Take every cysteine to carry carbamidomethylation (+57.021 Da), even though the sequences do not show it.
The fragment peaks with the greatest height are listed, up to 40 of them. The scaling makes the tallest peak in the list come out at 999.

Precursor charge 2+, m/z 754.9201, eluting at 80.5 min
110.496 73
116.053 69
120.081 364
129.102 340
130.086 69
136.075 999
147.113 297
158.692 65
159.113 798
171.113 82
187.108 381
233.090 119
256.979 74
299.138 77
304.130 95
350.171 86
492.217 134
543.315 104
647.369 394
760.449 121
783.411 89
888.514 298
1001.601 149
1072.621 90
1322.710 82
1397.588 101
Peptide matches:
1) SVYSAIQLSQATIK - 0.99
Elemental formula: C67H113N17O22; Theoretical neutral mass: 1507.8246 Da; Bonds covered: 8 of 13; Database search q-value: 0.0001; Residues the ladder does not order: S1-V2, S9-I13
Fragment ions: 136.075 [imm. Y]; 159.113 [a2]; 647.369 [y6]; 187.108 [b2]; 129.102 [y1-H2O]; 888.514 [y8]; 147.113 [y1]; 1001.601 [y9]; 760.449 [y7]; 543.315 [y5-NH3]; 1072.621 [y10]; 350.171 [b3]; 1322.710 [y12]; 130.086 [y1-NH3]

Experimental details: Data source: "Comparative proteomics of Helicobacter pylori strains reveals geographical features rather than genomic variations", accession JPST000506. Sample details: organism: Helicobacter pylori. Digest: trypsin.